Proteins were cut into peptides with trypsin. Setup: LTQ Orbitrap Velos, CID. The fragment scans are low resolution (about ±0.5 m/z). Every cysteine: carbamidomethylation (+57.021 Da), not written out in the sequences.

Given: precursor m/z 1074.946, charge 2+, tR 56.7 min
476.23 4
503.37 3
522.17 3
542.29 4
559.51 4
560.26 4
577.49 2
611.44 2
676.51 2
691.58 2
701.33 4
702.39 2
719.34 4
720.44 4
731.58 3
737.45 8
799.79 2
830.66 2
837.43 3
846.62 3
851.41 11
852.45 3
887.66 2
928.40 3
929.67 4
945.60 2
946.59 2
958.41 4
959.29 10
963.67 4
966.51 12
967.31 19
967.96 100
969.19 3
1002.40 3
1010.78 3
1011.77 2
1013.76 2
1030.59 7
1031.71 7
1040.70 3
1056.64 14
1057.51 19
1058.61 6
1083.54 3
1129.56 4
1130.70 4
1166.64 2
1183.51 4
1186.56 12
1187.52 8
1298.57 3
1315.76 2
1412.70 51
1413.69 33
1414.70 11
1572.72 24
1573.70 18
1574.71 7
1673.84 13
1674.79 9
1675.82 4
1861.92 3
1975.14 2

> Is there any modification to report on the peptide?
Modifications to report: none.

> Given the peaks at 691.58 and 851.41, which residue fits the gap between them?
The interval measures 159.83 and matches cysteine (C) with carbamidomethylation, residue mass 160.03.

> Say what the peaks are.
503.37: y4, 691.58: y6 +ST, 851.41: y7 +C, 966.51: y8 +D, 1129.56: y9 +Y, 1186.56: y10 +G, 1315.76: y11 +E, 1412.70: y12 +P, 1572.72: y13 +C, 1673.84: y14 +T, 837.43: y14^2+, 967.31: y16^2+ +PY, 476.23: b4, 737.45: b6 +TC, 1183.51: b10, 1861.92: b16, 560.26: b5-NH3, 719.34: b6-H2O, 720.44: b6-NH3, 1002.40: b9-H2O, 1166.64: b10-NH3, 852.45: y7 isotope, 1187.52: y10 isotope, 1413.69: y12 isotope, 1573.70: y13 isotope, 1674.79: y14 isotope

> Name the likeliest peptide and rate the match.
TNPYTCPEGYDCSTSQIR
ID confidence: 0.99

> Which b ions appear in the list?
b4, b6, b10 and b16.